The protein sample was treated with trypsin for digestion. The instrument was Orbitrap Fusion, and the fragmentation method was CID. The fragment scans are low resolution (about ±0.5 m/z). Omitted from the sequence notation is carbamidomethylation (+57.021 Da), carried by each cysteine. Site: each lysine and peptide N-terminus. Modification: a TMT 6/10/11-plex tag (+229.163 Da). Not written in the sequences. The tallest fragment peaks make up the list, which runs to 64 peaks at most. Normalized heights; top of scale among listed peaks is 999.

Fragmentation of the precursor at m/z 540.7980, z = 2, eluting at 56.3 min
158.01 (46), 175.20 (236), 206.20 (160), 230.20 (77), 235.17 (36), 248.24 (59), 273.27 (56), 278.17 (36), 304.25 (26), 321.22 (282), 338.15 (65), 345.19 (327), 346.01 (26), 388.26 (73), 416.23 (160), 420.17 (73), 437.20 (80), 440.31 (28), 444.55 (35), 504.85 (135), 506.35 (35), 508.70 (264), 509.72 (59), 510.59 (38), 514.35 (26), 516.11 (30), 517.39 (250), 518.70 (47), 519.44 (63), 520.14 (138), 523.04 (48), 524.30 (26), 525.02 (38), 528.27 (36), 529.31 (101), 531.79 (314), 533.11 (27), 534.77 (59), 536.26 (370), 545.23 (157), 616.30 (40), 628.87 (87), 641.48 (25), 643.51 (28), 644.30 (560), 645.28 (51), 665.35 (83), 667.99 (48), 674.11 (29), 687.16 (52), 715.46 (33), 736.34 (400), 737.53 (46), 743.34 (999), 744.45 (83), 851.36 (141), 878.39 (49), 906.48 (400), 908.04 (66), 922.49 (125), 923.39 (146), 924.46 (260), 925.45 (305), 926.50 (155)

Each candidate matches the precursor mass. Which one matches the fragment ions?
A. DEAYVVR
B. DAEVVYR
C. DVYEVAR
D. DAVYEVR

It's B: DAEVVYR. Looking at matched b and y ions, we get 7 for A, 12 for B, 5 for C and 6 for D.

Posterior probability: 99%
Assigned peaks: y1+ at 175.20; y2+ at 338.15; y3+ at 437.20; y4+ at 536.26; y5+ at 665.35; y6+ at 736.34; b1+ at 345.19; b2+ at 416.23; b3+ at 545.23; b4+ at 644.30; b5+ at 743.34; b6+ at 906.48; y1-NH3+ at 158.01; y3-NH3+ at 420.17; a2+ at 388.26; a4+ at 616.30; parent-H2O++ at 531.79; b4+ M+1 at 645.28; y6+ M+1 at 737.53; b5+ M+1 at 744.45